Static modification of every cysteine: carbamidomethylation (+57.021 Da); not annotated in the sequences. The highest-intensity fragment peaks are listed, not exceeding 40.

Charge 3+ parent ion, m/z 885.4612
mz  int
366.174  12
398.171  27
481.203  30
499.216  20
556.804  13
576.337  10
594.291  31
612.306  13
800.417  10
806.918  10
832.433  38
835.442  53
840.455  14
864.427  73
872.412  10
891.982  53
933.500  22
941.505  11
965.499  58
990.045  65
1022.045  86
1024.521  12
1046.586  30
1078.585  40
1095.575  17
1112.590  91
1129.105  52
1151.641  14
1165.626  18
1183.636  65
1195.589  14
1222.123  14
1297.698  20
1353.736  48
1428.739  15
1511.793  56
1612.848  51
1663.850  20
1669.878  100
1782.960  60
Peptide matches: {"DPNATIIM(ox)LGTGTGIAPFRSFLW(diox)K": "very low"}
Explained peaks: 1669.88 y15, 1112.59 y8, 1022.05 y18^2+, 1183.64 y9, 990.05 y18-CH4SO^2+, 1782.96 y16, 965.50 y17^2+, 1511.79 y13, 835.44 y15^2+, 891.98 y16^2+, 1129.11 y20^2+, 1612.85 y14, 1353.74 y11, 1078.59 y19^2+, 594.29 b6-H2O, 481.20 b5-H2O, 1046.59 y19-CH4SO^2+, 398.17 b4, 933.50 y17-CH4SO^2+, 499.22 b5, 1165.63 y9-H2O, 1095.58 y8-NH3, 556.80 y8^2+, 612.31 b6, 1024.52 b10-H2O, 872.41 b8, 806.92 y14^2+

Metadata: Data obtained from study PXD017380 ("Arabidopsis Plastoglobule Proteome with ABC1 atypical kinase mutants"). The sample was sourced from Arabidopsis thaliana. The sample: strain: Col-0; time: 2.5 weeks growth; medium: soil, 16 hour photoperiod. Digestion: trypsin. These spectra were measured on Q Exactive.